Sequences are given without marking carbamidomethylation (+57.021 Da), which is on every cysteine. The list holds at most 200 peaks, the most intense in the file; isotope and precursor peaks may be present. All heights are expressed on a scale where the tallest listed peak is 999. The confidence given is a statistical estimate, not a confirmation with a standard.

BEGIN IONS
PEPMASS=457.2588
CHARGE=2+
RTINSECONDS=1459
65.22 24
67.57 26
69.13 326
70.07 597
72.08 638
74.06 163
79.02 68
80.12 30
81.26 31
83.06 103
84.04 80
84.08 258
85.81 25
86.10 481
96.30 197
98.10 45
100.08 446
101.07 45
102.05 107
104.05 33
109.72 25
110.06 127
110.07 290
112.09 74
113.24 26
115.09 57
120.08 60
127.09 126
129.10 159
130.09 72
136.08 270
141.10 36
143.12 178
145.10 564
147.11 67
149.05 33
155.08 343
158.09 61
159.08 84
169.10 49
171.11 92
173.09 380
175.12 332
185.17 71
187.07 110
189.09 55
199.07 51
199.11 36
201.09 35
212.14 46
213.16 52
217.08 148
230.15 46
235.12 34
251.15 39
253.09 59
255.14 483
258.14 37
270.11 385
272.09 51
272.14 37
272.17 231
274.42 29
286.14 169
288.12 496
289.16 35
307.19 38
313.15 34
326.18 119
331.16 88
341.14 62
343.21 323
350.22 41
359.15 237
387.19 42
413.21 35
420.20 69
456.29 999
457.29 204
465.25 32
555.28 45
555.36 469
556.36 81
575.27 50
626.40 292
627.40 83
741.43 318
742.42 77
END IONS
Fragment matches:
mz,ion
175.12,y1+ +R
272.17,y2+ +P
343.21,y3+ +A
555.36,y5+ +VI
626.40,y6+ +A
741.43,y7+ +D
173.09,b2+ +AT
288.12,b3+ +D
359.15,b4+ +A
158.09,y1-NH3+
255.14,y2-NH3+
326.18,y3-NH3+
155.08,b2-H2O+
270.11,b3-H2O+
341.14,b4-H2O+
145.10,a2+
331.16,a4+
141.10,internal-AP-CO
143.12,internal-AV-CO
159.08,internal-DA-CO
169.10,internal-AP
171.11,internal-AV
185.17,internal-VI-CO
187.07,internal-DA
189.09,internal-TD-CO
199.07,internal-TD-H2O
213.16,internal-VI
217.08,internal-TD
286.14,internal-DAV
387.19,internal-TDAV
70.07,P immonium
72.08,V immonium
74.06,T immonium
86.10,L/I immonium
112.09,R-NH3 immonium
556.36,y5+ 13C
627.40,y6+ 13C
Peptide call: ATDAVIAPR [firm]
PTMs: none | Precursor error: +0.2 ppm | Bonds covered: 6 of 8 | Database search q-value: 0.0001 | Taxon: Escherichia coli | Precursor neutral mass: 912.503 Da | Residues the ladder does not order: A1-T2, V5-I6

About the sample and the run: This one is from Escherichia coli. For digestion, trypsin was used. The fragmentation method was HCD, and the measurements were made on Q Exactive.